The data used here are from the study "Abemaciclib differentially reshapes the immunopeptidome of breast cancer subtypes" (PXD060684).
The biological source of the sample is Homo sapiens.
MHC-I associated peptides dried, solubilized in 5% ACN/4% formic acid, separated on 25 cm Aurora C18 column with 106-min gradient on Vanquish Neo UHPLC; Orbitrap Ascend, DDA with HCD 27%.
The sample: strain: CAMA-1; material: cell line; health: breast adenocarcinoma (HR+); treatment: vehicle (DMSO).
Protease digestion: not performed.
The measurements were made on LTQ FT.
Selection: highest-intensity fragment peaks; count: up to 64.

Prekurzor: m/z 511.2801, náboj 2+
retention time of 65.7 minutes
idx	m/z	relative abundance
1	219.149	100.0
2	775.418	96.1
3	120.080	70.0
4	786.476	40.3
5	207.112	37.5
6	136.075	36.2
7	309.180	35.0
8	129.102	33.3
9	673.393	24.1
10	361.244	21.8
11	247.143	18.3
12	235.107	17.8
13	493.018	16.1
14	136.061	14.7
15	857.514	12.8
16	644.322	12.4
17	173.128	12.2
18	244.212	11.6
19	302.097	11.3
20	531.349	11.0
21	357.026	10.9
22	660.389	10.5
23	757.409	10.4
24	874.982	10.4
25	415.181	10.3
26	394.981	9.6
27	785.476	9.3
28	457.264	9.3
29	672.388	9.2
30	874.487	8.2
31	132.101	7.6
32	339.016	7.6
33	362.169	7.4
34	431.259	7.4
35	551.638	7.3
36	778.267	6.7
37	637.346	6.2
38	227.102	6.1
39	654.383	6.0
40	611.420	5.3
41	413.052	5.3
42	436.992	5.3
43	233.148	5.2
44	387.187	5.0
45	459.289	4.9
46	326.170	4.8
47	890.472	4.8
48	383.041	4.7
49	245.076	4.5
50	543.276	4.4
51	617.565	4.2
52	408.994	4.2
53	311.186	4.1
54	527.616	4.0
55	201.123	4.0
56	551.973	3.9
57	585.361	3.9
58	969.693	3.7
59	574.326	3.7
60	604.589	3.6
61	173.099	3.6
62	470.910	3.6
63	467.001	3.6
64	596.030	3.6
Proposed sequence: FVDEGIKTL (confidence 0.99)
PTMs: none
Chemical formula: C47H76N10O15
Calculated monoisotopic mass: 1020.5492 Da
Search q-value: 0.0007
Protein: DNA polymerase beta (POLB, P06746)
Species: Homo sapiens
Stretches of unproven order: G5-I6
Assignments: 219.149 = a(2); 775.418 = y(7); 120.080 = imm F; 361.244 = y(3); 247.143 = b(2); 302.097 = int(DEG); 531.349 = y(5); 660.389 = y(6); 757.409 = y(7)-H2O; 415.181 = int(DEGI); 874.487 = y(8); 132.101 = y(1); 362.169 = b(3); 233.148 = y(2); 245.076 = int(DE)
Likely also present: YAISKPEVL (2+, m/z 510.29): 235.107 = b(2); 457.264 = y(4); 585.361 = y(5); 672.388 = y(6); 785.476 = y(7)